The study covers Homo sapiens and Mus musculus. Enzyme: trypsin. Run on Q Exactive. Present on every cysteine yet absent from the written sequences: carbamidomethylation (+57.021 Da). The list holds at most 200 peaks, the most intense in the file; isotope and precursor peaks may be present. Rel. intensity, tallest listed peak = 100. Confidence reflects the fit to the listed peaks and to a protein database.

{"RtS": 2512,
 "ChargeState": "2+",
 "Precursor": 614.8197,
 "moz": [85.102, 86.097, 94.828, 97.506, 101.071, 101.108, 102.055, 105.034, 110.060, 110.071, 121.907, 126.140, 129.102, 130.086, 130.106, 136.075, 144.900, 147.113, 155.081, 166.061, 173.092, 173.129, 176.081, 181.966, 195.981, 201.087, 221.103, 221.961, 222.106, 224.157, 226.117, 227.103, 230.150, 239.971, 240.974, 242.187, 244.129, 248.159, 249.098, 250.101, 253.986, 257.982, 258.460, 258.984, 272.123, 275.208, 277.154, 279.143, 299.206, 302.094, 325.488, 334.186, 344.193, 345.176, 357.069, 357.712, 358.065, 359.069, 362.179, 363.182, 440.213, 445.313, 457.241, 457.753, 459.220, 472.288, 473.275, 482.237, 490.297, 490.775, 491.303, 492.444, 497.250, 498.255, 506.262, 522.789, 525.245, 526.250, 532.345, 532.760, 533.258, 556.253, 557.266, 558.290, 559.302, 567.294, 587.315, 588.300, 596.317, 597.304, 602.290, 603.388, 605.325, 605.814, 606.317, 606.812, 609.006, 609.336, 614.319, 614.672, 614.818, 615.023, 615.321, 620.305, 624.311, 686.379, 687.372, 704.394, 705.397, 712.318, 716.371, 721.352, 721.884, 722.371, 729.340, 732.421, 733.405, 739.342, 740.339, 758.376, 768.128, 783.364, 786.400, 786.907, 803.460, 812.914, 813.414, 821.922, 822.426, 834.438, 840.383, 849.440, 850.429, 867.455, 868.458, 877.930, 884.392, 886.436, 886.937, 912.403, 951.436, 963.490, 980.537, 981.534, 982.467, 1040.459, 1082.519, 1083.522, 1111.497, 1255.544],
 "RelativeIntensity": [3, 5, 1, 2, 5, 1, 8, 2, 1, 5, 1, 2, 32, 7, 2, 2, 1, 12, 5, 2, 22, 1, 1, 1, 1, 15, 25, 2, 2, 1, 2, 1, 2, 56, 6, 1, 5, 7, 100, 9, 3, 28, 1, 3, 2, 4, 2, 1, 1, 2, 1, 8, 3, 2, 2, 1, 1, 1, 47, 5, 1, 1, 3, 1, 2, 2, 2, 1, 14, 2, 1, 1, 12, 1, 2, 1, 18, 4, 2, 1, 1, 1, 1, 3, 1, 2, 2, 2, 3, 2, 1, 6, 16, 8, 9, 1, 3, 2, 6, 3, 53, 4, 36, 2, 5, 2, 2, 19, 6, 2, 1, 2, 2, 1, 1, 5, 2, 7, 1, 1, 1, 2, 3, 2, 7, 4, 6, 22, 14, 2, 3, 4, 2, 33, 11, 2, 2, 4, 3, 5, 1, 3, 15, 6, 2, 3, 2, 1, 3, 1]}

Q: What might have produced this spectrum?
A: [-17.0265]-QHLYVDKNTK [firm]

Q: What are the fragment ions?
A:
  86.10 imm. L/I
  101.07 imm. Q
  101.11 imm. K
  110.07 imm. H
  129.10 y1-H2O
  130.09 y1-NH3
  130.11 y1-H2O isotope
  136.08 imm. Y
  147.11 y1
  221.10 a2
  222.11 a2 isotope
  230.15 y2-H2O
  244.13 DK internal
  248.16 y2
  249.10 b2
  250.10 b2 isotope
  277.15 LY internal
  334.19 a3
  344.19 y3-H2O
  345.18 y3-NH3
  362.18 b3
  363.18 b3 isotope
  457.24 VDKN internal
  459.22 DKNT internal
  472.29 y4-H2O
  473.28 y4-NH3
  482.24 b8-H2O++
  490.30 y4
  490.78 y8++
  491.30 y4 isotope
  497.25 a4
  498.26 a4 isotope
  506.26 YVDK internal
  525.25 b4
  526.25 b4 isotope
  532.76 b9-H2O++
  533.26 b9-NH3++
  559.30 y9++
  587.32 y5-H2O
  588.30 y5-NH3
  596.32 a5
  605.33 y5
  605.81 prec-H2O++
  606.32 prec-H2O++ isotope
  614.82 prec++
  615.32 prec++ isotope
  624.31 b5
  686.38 y6-H2O
  687.37 y6-NH3
  704.39 y6
  705.40 y6 isotope
  739.34 b6
  740.34 b6 isotope
  850.43 y7-NH3
  867.46 y7
  868.46 y7 isotope
  980.54 y8
  981.53 y8 isotope
  1082.52 b9
  1083.52 b9 isotope
Further peaks fit a co-eluting peptide: AEAERPEEQAEASGLKK, 3+, precursor 614.98. Ions: b2 201.09, b3 272.12, y2 275.21, y4 445.31, y5 532.35, b5 557.27, y7 732.42, b7 783.36, y8 803.46, b8 912.40, b9 1040.46, b10 1111.50